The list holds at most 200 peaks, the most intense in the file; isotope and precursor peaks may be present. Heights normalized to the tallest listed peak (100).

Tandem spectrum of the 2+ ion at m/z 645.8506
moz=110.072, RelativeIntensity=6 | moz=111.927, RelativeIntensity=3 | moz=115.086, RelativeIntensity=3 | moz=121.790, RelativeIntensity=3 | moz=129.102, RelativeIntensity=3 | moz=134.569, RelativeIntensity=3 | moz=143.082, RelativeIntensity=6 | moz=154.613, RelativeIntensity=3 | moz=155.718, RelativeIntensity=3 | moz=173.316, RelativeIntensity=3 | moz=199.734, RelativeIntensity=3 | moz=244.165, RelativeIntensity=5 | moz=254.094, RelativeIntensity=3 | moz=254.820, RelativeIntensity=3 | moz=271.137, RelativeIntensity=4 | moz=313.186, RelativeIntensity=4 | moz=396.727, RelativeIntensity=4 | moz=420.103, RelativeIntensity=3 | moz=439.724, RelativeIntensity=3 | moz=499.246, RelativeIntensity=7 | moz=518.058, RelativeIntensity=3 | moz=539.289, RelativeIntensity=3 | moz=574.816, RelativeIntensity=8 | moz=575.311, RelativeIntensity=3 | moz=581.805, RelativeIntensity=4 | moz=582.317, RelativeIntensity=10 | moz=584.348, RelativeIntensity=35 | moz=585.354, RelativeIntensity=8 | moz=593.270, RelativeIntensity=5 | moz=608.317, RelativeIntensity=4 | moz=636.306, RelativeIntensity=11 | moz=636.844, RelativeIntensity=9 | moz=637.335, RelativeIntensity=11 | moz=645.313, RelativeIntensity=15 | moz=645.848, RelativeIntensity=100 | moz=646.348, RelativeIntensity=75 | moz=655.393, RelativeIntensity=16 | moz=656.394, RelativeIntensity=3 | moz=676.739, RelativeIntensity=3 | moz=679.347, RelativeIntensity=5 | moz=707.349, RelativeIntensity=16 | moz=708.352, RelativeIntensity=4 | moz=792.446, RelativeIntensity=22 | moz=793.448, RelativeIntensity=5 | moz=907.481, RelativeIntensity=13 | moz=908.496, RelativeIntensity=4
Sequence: AAAGLDHAPSRPK
Probability correct: 0.99
Other contenders: -
Molecular formula: C55H91N19O17; Theoretical neutral mass: 1289.6840 Da; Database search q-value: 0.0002; From protein: IclR family transcriptional regulator (pRL100414, Q1M792); Protein positions: 247-259; Species: Rhizobium johnstonii; Measured neutral mass: 1289.687 Da; Residues whose order the peaks leave open: P9-R11, P12-K13
What each peak is: 244.165 is y2 +PK | 584.348 is y5 +PSR | 655.393 is y6 +A | 792.446 is y7 +H | 396.727 is y7²⁺ | 907.481 is y8 +D | 539.289 is y10²⁺ +GL | 574.816 is y11²⁺ +A | 143.082 is b2 +AA | 271.137 is b4 +AG | 499.246 is b6 +LD | 636.306 is b7 +H | 707.349 is b8 +A | 129.102 is y1-H2O | 115.086 is a2 | 608.317 is a7 | 679.347 is a8 | 636.844 is precursor-H2O²⁺ | 637.335 is precursor-NH3²⁺ | 645.848 is precursor²⁺ | 313.186 is int. AAGL | 110.072 is Imm-H | 585.354 is y5 M+1 | 646.348 is precursor²⁺ M+1 | 656.394 is y6 M+1 | 708.352 is b8 M+1 | 793.448 is y7 M+1

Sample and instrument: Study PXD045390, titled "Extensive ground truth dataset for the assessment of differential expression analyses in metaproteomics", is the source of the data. Digestion enzyme: trypsin. The measurements used Orbitrap Exploris 480 as the mass spectrometer and HCD for fragmentation.